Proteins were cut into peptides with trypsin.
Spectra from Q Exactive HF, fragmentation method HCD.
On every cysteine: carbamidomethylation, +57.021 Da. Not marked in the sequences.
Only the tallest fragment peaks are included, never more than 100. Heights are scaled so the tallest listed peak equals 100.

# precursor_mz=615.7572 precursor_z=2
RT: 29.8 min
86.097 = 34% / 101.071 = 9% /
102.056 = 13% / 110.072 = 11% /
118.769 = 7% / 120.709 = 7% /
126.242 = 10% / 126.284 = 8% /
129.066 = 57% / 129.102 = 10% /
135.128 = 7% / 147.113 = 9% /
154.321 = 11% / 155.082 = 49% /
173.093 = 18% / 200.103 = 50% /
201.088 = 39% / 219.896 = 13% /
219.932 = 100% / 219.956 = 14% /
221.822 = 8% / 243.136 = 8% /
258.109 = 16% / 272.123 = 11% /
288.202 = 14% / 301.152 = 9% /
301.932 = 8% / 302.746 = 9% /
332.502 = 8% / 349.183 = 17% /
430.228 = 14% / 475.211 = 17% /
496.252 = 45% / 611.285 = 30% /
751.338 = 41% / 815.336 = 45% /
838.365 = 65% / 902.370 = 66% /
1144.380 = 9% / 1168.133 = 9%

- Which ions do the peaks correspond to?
  y3+	349.183
y4+	496.252
y5+	611.285
y7+	815.336
y8+	902.370
b2+	129.066
b3+	200.103
y7-CH4SO+	751.338
y8-CH4SO+	838.365
a2+	101.071
internal GAE	258.109
imm E	102.056

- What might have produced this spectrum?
  AGAESGM(+15.99)DFSSR
Est. probability: 0.99

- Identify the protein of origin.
  Trehalase (Treh, Q9W2M2), residues 336 to 347; it is shared, with other genes numbering 1.

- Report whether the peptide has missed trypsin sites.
  None present.

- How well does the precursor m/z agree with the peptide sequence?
  The mass error is +1.3 ppm, as the calculated m/z is 615.7564.